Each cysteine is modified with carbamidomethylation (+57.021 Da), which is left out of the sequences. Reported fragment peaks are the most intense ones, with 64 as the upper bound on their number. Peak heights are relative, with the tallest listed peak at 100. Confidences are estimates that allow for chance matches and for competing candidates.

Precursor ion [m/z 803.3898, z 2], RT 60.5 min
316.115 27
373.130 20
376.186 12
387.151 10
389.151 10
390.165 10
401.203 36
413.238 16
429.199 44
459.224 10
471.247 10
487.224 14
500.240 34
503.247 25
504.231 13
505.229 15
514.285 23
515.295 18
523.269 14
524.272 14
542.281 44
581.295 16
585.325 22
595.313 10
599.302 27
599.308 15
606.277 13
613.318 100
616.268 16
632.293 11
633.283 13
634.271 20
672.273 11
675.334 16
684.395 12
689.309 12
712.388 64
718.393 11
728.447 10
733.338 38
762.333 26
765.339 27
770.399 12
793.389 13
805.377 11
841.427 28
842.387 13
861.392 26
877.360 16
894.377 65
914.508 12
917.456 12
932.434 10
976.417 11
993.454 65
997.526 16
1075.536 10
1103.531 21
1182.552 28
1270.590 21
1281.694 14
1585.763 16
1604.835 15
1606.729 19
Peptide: AVLEAEVQ(deam)MCGELR
Posterior probability: 0.55
Not ruled out: other, probability 0.45
Precursor neutral mass: 1604.765 Da
Peak labels:
| m/z | ion |
|---|---|
| 413.238 | b4 |
| 429.199 | int. EAEV |
| 585.325 | a6 |
| 595.313 | b6-H2O |
| 613.318 | b6 |
| 684.395 | a7 |
| 712.388 | b7 |
| 765.339 | y6 |
| 841.427 | b8 |
| 877.360 | y7-NH3 |
| 894.377 | y7 |
| 976.417 | y8-NH3 |
| 993.454 | y8 |

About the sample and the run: The specimen is from Chryseobacterium nematophagum. Sample details: material: culture supernatant (secreted proteins); time: overnight culture; extract: TCA precipitation. The peptides come from proteins digested with trypsin. Note that the instrument was timsTOF HT.